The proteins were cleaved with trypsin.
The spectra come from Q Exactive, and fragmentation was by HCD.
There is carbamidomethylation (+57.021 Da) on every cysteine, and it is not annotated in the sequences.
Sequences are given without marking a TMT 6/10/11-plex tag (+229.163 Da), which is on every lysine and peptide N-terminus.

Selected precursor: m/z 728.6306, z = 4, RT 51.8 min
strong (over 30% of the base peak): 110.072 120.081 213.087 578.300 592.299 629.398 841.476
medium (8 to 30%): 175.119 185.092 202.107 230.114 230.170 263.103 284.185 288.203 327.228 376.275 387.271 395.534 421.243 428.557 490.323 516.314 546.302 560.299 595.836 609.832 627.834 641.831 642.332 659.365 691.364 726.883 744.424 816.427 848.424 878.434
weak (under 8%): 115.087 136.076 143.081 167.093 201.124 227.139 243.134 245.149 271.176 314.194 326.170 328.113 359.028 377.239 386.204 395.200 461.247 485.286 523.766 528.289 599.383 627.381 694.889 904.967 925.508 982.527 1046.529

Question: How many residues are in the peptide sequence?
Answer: Residue count: 24.

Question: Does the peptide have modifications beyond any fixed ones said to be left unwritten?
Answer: Yes: oxidation on M4.

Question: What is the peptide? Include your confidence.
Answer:
  FIHM(+15.99)SQGHVVAAGDLFDPDIEVLR: 0.99

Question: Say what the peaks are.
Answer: 110.072 = Imm-H | 115.087 = int AA-28 | 120.081 = Imm-F | 143.081 = int AA | 175.119 = y1 | 185.092 = int DP-28 | 213.087 = int DP | 230.170 = intact tag | 243.134 = int IE | 263.103 = int FD | 271.176 = y2-17 | 288.203 = y2 | 314.194 = b3^2 | 326.170 = int PDI | 328.113 = int DPD | 377.239 = b1 | 387.271 = y3 | 395.200 = b8^3 | 421.243 = y7^2 | 461.247 = b10^3 | 490.323 = b2 | 516.314 = y4 | 523.766 = b7^2 | 592.299 = b8^2 | 599.383 = a3 | 627.381 = b3 | 629.398 = y5 | 641.831 = b9^2 | 642.332 = b9^2 13C | 691.364 = b10^2 | 726.883 = b11^2 | 744.424 = y6 | 841.476 = y7 | 848.424 = b14^2 | 904.967 = b15^2 | 925.508 = b6-64 | 982.527 = b7-64 | 1046.529 = b7